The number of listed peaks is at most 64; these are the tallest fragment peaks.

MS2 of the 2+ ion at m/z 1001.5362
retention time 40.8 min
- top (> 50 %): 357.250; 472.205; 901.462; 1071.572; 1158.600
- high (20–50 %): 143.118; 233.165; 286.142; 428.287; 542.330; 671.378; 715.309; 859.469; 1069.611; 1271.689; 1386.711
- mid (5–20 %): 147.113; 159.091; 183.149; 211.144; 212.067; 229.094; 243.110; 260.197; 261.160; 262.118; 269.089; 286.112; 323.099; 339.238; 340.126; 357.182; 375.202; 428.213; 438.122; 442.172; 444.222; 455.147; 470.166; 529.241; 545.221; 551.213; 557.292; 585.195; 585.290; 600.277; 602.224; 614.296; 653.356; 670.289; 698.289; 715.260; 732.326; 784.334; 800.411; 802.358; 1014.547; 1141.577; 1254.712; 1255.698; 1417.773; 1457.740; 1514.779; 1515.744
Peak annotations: y1 = 147.113, y7 = 859.469, y9 = 1069.611, y11 = 1254.712, y12 = 1417.773, b2 = 286.142, b3 = 357.182, b4 = 472.205, b5 = 585.290, a1 = 143.118, a5 = 557.292, int. KPI = 339.238, int. PTTQ = 428.213, int. PTTQW = 614.296, imm. W = 159.091
Sequences that fit:
#1 (cam)-IDADIYGKPIPTTQWVK: 70%

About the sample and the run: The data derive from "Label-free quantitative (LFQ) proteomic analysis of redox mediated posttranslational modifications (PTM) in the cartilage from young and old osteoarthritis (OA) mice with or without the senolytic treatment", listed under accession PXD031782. This one is from Mus musculus. The study asks whether intra-articular senolytic treatment (UBX0101, a p53/MDM2 interaction inhibitor) changes oxidative post-translational modifications (advanced glycation and lipoxidation end products) and protein abundance in knee joint cartilage of young and aged mice with surgically induced osteoarthritis. Young (10 week) and aged (19 month) male mice received anterior cruciate ligament transection and then vehicle or UBX0101 injections, and cartilage proteins were analysed by label-free proteomics. The sample: strain: C57BL/6; material: knee joint cartilage; health: osteoarthritis (anterior cruciate ligament transection). Digestion enzyme: trypsin. Instrument: Q Exactive HF.